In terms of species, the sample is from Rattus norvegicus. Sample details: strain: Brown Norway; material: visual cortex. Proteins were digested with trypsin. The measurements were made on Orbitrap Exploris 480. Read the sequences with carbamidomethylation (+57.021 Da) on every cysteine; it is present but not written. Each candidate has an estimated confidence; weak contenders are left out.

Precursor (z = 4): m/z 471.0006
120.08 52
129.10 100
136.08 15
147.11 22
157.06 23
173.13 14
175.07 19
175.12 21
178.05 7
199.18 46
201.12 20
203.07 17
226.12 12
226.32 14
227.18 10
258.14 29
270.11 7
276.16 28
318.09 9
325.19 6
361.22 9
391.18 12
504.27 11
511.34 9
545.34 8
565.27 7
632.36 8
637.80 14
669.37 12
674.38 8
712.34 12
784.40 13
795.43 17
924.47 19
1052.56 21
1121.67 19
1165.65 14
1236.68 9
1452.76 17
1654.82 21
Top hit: ILSDDTALKEYKIDEK [99%]
Mods: none; Theoretical neutral mass: 1879.9779 Da; Matched intensity: 69%; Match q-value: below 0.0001; Organism: Rattus norvegicus; Neutral mass: 1879.973 Da; Order not fixed by the main ion series: none
Peak labels: 147.11 is y1, 276.16 is y2, 391.18 is y3, 504.27 is y4, 632.36 is y5, 795.43 is y6, 924.47 is y7, 1052.56 is y8, 1165.65 is y9, 1236.68 is y10, 669.37 is y11++, 1452.76 is y12, 784.40 is y13++, 1654.82 is y14, 227.18 is b2, 129.10 is y1-H2O, 258.14 is y2-H2O, 199.18 is a2, 173.13 is internal-LS-CO, 175.07 is internal-SD-CO, 201.12 is internal-LS, 203.07 is internal-SD, 318.09 is internal-SDD, 136.08 is immonium Y